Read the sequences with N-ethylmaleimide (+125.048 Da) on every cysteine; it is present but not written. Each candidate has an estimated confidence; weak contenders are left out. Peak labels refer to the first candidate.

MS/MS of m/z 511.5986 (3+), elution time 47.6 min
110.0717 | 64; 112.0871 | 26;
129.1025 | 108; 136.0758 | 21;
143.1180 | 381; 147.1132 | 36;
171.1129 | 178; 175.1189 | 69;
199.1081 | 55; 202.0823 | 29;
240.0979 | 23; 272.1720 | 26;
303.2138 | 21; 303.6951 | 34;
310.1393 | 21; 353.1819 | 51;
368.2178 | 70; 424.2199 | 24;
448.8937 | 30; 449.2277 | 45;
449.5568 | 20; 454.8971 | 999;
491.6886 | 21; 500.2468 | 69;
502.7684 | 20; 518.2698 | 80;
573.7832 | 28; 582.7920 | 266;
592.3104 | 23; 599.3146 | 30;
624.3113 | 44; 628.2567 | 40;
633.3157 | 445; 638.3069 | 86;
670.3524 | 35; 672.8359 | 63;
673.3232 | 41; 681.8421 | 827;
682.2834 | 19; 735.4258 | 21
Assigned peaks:
y11+++: 454.90
y11++: 681.84
y10++: 633.32
a2: 143.12
y9++: 582.79
b2: 171.11
y8++: 518.27
y5++: 368.22
y1: 175.12
y11-H2O++: 672.84
internal PT: 199.11
y10-H2O++: 624.31
y11-NH3++: 673.32
internal PTEAND: 628.26
y4++: 303.70
y9-H2O++: 573.78
imm R-NH3: 112.09
y5: 735.43
First choice: AVPTEANDEKFRR
Estimated confidence: firm, 99%
PTMs: none
Calculated monoisotopic mass: 1531.7743 Da
Matched intensity: 82%
Bond coverage: 7 of 12
From protein: Zinc finger matrin-type protein CG9776 (CG9776, Q9V468)
Species: Drosophila melanogaster
Measured neutral mass: 1531.774 Da
Residues whose order the peaks leave open: A1-V2, A6-D8, K10-R12

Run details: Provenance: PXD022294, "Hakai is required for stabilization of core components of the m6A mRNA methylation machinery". Taxon: Drosophila melanogaster. Recorded for this sample: strain: S2R+; material: cells; genotype: control knockdown (lacZ dsRNA). Proteins were subjected to digestion with trypsin. MS2 spectra: HCD, acquired on Q Exactive Plus.